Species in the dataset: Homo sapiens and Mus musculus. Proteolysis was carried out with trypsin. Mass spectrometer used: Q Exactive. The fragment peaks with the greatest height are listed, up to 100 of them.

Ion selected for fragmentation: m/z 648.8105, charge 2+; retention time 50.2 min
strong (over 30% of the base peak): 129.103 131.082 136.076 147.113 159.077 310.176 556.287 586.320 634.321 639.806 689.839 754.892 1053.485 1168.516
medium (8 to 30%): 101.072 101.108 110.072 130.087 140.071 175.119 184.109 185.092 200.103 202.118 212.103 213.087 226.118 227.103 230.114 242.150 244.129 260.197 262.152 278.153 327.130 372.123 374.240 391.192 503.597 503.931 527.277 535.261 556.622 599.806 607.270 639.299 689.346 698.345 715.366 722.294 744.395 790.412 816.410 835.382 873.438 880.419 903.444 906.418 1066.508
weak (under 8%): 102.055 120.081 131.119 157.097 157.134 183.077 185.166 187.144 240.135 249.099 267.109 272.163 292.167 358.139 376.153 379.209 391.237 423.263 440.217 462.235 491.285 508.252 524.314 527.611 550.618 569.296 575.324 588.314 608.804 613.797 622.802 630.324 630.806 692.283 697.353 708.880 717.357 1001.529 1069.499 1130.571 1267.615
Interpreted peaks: {"101.108": "a1", "102.055": "Imm-E", "120.081": "Imm-F", "175.119": "y1", "226.118": "b2-H2O", "227.103": "b2-NH3", "244.129": "b2", "262.152": "y2", "462.235": "b4", "575.324": "b5", "607.270": "y5", "639.806": "parent-H2O++", "722.294": "y6", "835.382": "y7", "906.418": "b8", "1053.485": "y9", "1168.516": "y10"}
Assignment: KDFALDSEESR (confidence 0.90)
Modified residues: none
Formula: C54H85N15O22
Calculated mass: 1295.5994 Da
Precursor mass error: +5.5 ppm
Explained intensity: 19%
Measured neutral mass: 1295.606 Da
Order not shown by the fragments: F3-A4, S7-E8